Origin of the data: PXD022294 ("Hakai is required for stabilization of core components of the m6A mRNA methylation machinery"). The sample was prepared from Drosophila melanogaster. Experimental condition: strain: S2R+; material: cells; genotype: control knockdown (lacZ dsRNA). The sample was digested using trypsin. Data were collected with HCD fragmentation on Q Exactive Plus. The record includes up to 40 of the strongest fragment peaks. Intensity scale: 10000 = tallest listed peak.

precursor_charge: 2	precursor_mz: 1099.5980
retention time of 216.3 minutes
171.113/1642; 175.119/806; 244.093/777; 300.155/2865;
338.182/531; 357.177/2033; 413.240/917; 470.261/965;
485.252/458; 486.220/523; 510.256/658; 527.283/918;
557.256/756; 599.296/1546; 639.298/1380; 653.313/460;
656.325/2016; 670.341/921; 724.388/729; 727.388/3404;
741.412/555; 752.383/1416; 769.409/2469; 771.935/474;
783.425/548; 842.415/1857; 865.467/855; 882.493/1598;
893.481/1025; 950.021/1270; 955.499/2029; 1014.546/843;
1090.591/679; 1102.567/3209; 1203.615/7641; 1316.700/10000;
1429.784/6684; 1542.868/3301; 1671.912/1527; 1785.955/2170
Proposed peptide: VAELNELIITFLDKNFYR (confidence 99%)
Modifications: none
Molecular formula: C103H160N24O29
Error: +1.4 ppm
Explained intensity: 95%
Backbone bonds with an ion: 16 of 17
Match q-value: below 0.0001
Source protein: Tubulin-specific chaperone D (Tbcd, Q9VQ78)
Location: 645-662
Precursor neutral mass: 2197.181 Da
Residues whose order the peaks leave open: V1-A2
What each peak is: b2+ at 171.11, y1+ at 175.12, NE internal at 244.09, b3+ at 300.16, y2+ at 338.18, ELN internal at 357.18, b4+ at 413.24, LNEL internal at 470.26, y3+ at 485.25, ELNE internal at 486.22, b5-NH3+ at 510.26, b5+ at 527.28, y4+ at 599.30, b6-NH3+ at 639.30, b6+ at 656.33, y5+ at 727.39, a7+ at 741.41, b7-NH3+ at 752.38, b7+ at 769.41, y12++ at 771.94, y6+ at 842.42, b8-NH3+ at 865.47, b8+ at 882.49, y14++ at 893.48, y15++ at 950.02, y7+ at 955.50, y16++ at 1014.55, precursor-H2O++ at 1090.59, y8+ at 1102.57, y9+ at 1203.62, y10+ at 1316.70, y11+ at 1429.78, y12+ at 1542.87, y13+ at 1671.91, y14+ at 1785.96